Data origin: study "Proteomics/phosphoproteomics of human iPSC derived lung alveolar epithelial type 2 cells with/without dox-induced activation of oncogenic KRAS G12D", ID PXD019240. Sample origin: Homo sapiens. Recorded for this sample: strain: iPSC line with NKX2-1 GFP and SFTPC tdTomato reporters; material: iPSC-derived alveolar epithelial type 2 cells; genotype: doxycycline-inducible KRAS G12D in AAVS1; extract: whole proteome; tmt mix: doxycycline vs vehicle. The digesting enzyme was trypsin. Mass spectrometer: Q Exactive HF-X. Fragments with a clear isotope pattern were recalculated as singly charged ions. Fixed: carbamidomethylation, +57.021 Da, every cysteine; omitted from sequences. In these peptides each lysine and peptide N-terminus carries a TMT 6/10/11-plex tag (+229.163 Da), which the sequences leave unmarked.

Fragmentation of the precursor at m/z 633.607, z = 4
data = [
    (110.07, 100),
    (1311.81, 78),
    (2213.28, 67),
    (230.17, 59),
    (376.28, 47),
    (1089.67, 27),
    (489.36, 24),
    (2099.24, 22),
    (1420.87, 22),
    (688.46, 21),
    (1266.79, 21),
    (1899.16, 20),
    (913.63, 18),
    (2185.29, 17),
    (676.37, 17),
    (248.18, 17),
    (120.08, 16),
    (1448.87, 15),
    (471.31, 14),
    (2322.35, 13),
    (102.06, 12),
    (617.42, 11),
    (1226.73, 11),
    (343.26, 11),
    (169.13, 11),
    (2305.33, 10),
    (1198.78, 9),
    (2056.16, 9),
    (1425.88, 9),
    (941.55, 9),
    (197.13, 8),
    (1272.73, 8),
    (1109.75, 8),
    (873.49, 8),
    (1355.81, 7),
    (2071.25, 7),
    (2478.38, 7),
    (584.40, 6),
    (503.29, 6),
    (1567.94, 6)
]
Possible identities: {"VIKNPVSDHFPVGCM(ox)K": "highly likely, 90%"}
Elemental formula: C105[13C]12H190N25[15N]3O29S2 | Share of listed intensity explained: 47% | Cleavages seen: 5 of 15 | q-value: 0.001 | Organism: Homo sapiens | Neutral mass: 2530.399 Da | Residues the ladder does not order: V1-N4, P5-V6, S7-D8, F10-M15
Explained peaks: 376.28 is y1 | 913.63 is b4 | 1109.75 is b6 | 1311.81 is b8 | 1448.87 is b9 | 676.37 is y4-CH4SO | 1420.87 is a9 | 110.07 is imm H | 120.08 is imm F | 230.17 is whole tag